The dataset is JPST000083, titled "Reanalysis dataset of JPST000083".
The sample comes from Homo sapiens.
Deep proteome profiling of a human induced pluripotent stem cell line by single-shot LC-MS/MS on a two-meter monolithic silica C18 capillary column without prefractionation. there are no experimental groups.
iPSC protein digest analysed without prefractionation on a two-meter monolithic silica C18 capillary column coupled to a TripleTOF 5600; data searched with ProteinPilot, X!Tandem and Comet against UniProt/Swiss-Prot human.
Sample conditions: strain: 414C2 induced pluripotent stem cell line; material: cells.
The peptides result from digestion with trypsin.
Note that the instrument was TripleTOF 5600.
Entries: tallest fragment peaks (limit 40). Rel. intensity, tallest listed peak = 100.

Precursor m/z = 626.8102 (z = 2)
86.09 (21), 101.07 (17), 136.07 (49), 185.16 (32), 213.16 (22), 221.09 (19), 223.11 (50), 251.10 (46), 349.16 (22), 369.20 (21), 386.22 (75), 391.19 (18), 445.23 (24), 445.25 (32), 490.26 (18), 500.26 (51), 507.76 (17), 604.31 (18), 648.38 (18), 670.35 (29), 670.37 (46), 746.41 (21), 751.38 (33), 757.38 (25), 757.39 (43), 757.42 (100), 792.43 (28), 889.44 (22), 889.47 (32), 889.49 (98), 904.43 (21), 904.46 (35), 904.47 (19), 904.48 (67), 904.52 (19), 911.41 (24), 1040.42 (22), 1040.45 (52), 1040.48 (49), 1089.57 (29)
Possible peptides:
1) VIEC[+57.0215]FNVESR (confidence 98%)
Mods: carbamidomethylation on C4 | Formula: C53H85N15O18S | Calculated mass: 1251.5918 Da | Explained intensity: 17% | Bond coverage: 6 of 9 | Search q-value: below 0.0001 | Species: Homo sapiens | Measured neutral mass: 1251.606 Da | Order taken from the database: V1-I2, E8-R10
Peak labels: immonium L/I (86.09); a2 (185.16); b2 (213.16); y3 (391.19); y4 (490.26); y5 (604.31); y6 (751.38); y7 (911.41); y8 (1040.45)
Probably mixed in: YGQFSGLNPGGR [z=2] - y4 (386.22); y5 (500.26); y7 (670.37); y8 (757.39); y9 (904.47)